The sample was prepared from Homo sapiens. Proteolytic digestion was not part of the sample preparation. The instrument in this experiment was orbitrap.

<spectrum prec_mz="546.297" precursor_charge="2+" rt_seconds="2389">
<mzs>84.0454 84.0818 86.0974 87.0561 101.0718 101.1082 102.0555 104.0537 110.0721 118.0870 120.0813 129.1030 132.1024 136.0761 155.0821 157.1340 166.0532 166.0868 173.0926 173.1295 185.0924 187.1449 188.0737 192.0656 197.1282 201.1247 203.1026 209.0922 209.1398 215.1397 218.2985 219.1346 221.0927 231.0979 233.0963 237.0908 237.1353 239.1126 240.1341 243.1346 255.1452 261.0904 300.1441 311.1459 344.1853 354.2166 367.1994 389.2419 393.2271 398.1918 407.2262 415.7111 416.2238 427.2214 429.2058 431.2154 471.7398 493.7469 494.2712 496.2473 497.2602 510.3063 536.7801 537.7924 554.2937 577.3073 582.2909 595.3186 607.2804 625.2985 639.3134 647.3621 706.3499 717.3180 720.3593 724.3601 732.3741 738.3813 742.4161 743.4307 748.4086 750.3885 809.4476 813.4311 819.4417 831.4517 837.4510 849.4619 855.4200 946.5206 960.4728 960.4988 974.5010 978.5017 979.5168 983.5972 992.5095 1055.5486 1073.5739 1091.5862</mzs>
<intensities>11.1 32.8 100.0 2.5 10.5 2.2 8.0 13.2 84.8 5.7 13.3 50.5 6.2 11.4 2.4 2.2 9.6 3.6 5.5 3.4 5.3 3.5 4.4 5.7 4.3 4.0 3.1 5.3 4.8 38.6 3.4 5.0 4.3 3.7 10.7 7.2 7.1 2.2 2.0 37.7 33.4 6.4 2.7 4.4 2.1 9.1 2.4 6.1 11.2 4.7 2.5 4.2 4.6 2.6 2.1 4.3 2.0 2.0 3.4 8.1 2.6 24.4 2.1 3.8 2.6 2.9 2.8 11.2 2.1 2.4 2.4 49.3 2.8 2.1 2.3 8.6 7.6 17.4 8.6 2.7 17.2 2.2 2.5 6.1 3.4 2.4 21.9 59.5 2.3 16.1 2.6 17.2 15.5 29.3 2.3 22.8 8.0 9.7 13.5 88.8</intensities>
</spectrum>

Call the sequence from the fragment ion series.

Precursor m/z 546.297 at 2+ works out to 1090.579 Da neutral mass.

Series: y; read from: C-terminus; start: water plus a proton (19.018):
y1 118.0870: +99.0692 = V
y2 255.1452: +137.0582 = H
y3 354.2166: +99.0714 = V
y ion 510.3063: +156.0897 = possibly R, or G + V (order not shown)
y ion 647.3621: +137.0558 = H
y ion 748.4086: +101.0465 = T
y ion 849.4619: +101.0533 = T
y ion 978.5017: +129.0398 = E
Remaining mass between the last y ion and MH+: 113.09 = L/I

b ions read from the N-terminal end; the starting point is a proton (1.007):
b2 243.1346: +242.1273 = possibly E + L/I, or K + N (order not shown)
b3 344.1853: +101.0507 = T
b5 582.2909: +238.1056 = possibly H + T (order not shown)
b6 639.3134: +57.0225 = G
b7 738.3813: +99.0679 = V
b8 837.4510: +99.0697 = V
b9 974.5010: +137.0500 = H
Beyond the last b ion, up to the whole peptide (MH+, less water): 99.08 = V

Match: IETTHGVVHV, calculated mass 1090.577 Da. The masses do not tell L from I, so that choice is not read from the ladders.

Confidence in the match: confident
Matched peaks: 118.0870 = y1, 255.1452 = y2, 354.2166 = y3, 510.3063 = y5, 647.3621 = y6, 748.4086 = y7, 849.4619 = y8, 978.5017 = y9, 243.1346 = b2, 344.1853 = b3, 582.2909 = b5, 639.3134 = b6, 738.3813 = b7, 837.4510 = b8, 974.5010 = b9, 237.1353 = y2-H2O, 831.4517 = y8-H2O, 416.2238 = y8-H2O 2+, 960.4988 = y9-H2O, 427.2214 = b4-H2O, 819.4417 = b8-H2O, 215.1397 = a2, 554.2937 = a5, 946.5206 = a9, 537.7924 = precursor-NH3 2+, 1091.5862 = precursor, 185.0924 = int TT-H2O, 203.1026 = int TT, 231.0979 = int ET, 239.1126 = int TH, 393.2271 = int HGVV, 84.0454 = imm E-H2O, 86.0974 = imm L/I, 102.0555 = imm E, 110.0721 = imm H